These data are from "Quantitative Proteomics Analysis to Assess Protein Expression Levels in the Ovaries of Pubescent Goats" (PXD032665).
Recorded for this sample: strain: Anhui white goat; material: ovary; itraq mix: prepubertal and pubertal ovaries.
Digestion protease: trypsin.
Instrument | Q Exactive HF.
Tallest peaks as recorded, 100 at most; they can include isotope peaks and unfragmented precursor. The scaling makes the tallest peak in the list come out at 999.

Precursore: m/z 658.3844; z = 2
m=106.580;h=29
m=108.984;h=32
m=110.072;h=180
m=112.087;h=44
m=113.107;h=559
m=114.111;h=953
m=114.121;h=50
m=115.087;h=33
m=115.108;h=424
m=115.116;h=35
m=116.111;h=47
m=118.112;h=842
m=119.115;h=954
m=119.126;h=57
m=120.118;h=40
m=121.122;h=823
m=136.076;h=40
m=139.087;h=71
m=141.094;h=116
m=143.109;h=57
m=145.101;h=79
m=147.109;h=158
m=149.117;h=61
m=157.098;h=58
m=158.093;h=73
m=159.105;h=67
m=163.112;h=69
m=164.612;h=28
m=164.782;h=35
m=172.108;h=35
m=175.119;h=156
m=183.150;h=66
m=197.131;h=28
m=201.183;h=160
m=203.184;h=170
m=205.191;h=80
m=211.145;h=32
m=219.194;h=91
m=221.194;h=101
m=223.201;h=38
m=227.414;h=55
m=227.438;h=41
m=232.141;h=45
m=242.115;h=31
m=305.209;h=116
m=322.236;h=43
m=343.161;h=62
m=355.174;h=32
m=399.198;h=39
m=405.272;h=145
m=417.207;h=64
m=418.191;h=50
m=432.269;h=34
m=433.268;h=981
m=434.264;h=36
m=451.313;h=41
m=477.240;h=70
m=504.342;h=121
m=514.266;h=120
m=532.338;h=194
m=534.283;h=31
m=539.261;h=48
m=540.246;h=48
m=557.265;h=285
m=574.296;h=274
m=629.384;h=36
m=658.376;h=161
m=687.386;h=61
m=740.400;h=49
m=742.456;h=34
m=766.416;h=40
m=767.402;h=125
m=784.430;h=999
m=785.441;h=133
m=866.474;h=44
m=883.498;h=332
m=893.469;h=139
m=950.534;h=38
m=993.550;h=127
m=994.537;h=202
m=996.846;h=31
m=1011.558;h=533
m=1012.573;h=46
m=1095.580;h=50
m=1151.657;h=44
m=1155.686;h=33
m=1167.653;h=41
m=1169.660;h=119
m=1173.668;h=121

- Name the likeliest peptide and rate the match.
  (itraq8)-QVPLPSGTGR [0.99]

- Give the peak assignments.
  784.430 = y(8); 433.268 = b(1); 119.115 = reporter; 114.111 = reporter; 118.112 = reporter; 121.122 = reporter; 113.107 = reporter; 115.108 = reporter; 883.498 = y(9); 557.265 = y(6)-NH3; 574.296 = y(6); 532.338 = b(2); 175.119 = y(1); 405.272 = a(1); 767.402 = y(8)-NH3; 504.342 = a(2); 305.209 = whole tag; 158.093 = y(1)-NH3; 477.240 = y(5); 183.150 = PL-CO internal; 343.161 = PSGT internal; 687.386 = y(7); 114.121 = reporter; 116.111 = reporter; 232.141 = y(2); 112.087 = imm R-NH3; 866.474 = y(9)-NH3; 120.118 = reporter; 766.416 = y(8)-H2O; 629.384 = b(3); 115.116 = reporter; 211.145 = PL internal; 242.115 = PSG internal

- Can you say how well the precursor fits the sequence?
  Calculated m/z 658.3854 implies an error of -1.5 ppm.

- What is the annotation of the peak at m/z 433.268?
  The annotation at m/z 433.268 is b(1), which stands for the first residue (Q), charge 1+.

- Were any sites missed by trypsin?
  No missed sites.